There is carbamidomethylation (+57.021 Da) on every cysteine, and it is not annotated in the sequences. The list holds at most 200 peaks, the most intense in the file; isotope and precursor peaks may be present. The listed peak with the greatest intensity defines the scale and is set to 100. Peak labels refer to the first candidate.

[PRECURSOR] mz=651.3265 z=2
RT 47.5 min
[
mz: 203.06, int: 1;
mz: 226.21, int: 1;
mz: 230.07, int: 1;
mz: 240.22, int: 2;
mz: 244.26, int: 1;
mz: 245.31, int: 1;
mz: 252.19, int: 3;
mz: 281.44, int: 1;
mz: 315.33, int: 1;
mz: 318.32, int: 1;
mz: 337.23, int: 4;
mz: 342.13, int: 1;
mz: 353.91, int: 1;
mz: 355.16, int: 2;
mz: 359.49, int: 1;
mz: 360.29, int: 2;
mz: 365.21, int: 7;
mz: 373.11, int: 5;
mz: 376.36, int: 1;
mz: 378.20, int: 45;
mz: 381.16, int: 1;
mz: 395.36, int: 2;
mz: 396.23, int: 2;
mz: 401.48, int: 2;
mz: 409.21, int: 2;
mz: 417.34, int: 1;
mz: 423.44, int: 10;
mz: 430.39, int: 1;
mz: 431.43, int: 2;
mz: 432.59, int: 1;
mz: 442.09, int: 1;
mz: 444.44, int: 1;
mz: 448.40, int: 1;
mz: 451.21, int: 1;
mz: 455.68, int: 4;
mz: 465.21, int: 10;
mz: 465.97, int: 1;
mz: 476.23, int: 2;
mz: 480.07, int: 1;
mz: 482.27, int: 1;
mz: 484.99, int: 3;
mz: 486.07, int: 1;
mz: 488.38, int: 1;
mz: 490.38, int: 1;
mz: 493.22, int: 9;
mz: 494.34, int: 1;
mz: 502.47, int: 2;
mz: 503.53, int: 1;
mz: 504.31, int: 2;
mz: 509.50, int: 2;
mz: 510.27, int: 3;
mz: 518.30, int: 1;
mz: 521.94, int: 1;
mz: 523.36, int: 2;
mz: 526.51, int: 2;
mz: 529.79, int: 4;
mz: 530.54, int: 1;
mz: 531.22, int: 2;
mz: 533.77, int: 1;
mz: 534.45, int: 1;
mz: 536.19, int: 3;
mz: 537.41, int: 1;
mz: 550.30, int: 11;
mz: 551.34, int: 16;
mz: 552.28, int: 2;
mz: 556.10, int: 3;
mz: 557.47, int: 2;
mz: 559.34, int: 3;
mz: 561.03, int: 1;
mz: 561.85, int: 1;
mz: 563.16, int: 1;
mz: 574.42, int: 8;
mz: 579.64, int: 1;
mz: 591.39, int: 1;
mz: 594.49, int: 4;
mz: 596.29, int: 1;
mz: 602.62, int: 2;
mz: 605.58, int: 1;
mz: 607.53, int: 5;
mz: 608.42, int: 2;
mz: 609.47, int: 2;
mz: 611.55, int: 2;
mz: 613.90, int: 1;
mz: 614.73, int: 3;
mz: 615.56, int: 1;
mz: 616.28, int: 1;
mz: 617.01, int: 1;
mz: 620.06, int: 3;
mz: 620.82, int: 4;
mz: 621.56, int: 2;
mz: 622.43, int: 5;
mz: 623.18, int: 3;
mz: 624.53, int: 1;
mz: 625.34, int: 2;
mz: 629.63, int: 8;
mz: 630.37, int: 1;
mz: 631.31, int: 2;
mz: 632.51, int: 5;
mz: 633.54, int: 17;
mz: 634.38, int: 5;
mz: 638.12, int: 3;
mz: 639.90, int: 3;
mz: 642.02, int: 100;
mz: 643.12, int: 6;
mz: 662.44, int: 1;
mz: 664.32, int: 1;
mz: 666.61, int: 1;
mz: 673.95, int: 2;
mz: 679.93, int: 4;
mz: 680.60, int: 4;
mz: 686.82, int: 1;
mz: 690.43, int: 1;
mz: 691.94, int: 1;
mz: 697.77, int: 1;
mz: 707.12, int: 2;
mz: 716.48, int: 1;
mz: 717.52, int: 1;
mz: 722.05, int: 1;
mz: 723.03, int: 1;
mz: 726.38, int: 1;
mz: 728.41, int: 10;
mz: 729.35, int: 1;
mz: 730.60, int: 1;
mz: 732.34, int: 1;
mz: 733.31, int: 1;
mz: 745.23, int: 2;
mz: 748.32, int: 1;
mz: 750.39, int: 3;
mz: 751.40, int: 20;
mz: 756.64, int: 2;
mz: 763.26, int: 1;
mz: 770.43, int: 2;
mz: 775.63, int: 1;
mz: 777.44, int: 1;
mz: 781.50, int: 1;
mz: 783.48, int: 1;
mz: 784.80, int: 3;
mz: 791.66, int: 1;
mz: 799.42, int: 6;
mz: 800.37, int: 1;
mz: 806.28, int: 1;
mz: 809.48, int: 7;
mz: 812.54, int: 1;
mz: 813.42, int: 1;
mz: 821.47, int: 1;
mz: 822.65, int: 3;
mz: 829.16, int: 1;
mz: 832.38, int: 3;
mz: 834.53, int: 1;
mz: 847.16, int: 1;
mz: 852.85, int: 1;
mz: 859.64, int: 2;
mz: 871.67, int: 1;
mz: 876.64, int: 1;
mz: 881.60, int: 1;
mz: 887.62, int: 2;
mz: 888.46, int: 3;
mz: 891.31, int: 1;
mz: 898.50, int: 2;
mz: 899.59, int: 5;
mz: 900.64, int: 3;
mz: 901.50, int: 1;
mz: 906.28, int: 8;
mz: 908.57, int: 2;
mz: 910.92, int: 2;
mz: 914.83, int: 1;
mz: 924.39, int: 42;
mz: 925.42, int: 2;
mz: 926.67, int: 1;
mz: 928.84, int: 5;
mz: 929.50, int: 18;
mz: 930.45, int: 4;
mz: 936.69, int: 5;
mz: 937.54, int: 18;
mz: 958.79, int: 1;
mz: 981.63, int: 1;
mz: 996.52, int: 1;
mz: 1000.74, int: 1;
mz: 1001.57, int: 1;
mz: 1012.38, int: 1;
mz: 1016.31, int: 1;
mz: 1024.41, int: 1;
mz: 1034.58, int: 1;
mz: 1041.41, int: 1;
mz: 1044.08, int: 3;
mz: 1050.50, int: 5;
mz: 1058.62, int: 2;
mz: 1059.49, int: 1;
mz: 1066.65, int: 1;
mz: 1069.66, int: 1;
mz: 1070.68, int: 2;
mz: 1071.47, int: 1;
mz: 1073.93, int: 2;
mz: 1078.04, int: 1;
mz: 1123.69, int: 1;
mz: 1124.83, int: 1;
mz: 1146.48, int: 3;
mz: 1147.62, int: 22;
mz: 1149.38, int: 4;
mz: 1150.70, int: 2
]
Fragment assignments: 378.20 -> y4 | 493.22 -> y5 +D | 622.43 -> y6 +E | 751.40 -> y7 +E | 937.54 -> y8 +W | 1147.62 -> y10 +PL | 252.19 -> b3 +GPP | 365.21 -> b4 +L | 551.34 -> b5 +W | 809.48 -> b7 +EE | 924.39 -> b8 +D | 360.29 -> y4-H2O | 476.23 -> y5-NH3 | 337.23 -> a4 | 642.02 -> p-H2O++ | 494.34 -> y5 isotope | 552.28 -> b5 isotope | 925.42 -> b8 isotope
Peptide matches: {"GPPLWEEDPGAK(+6.02)": "confident"}
Formula: C53[13C]6H86N14O19 | Monoisotopic mass: 1300.6395 Da | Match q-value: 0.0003 | Protein match: Protein disulfide-isomerase A5 (Pdia5, Q921X9) | Taxon: Mus musculus

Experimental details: In terms of species, the sample is from Mus musculus. Experimental condition: strain: TtT/GF; material: cultured cells; silac mix: vehicle (light) and SB431542 TGFβ receptor I inhibitor (heavy); fraction: fraction 2. Proteins were cut into peptides with trypsin. Data acquired on LTQ Orbitrap. Fragment tolerance: 0.5 m/z.